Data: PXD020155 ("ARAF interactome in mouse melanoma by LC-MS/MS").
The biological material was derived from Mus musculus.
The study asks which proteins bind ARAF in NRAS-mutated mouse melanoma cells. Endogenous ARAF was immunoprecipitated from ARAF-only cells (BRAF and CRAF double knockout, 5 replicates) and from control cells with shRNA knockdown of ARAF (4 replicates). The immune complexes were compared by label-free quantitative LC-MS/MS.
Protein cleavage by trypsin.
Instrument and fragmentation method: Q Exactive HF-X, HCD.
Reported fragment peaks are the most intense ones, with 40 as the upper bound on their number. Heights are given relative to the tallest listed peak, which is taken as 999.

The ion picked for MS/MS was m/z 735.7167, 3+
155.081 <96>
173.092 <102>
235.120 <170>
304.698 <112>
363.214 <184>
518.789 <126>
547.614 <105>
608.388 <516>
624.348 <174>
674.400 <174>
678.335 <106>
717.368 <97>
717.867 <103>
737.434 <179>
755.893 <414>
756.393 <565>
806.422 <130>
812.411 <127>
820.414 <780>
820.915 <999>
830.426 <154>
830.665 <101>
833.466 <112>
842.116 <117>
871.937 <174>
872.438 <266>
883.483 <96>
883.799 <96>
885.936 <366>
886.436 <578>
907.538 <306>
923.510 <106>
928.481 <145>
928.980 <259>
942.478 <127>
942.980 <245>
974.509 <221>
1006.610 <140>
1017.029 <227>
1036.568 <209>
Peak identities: y5 at 624.348, y6 at 737.434, y8 at 907.538, y9 at 1006.610, y18++ at 1017.029, b2 at 173.092, b2-H2O at 155.081
Interpretation: ATSDADLKEHMVGIIFSRSK (0.90)
Mods: none | Chemical formula: C95H157N27O31S | Calculated mass: 2204.1260 Da | Precursor mass error: +1.1 ppm | Matched intensity: 13% | From protein: E3 ubiquitin-protein ligase MYCBP2 (Mycbp2, Q7TPH6) | Order taken from the database: A1-T2, S3-M11, G13-I14, F16-K20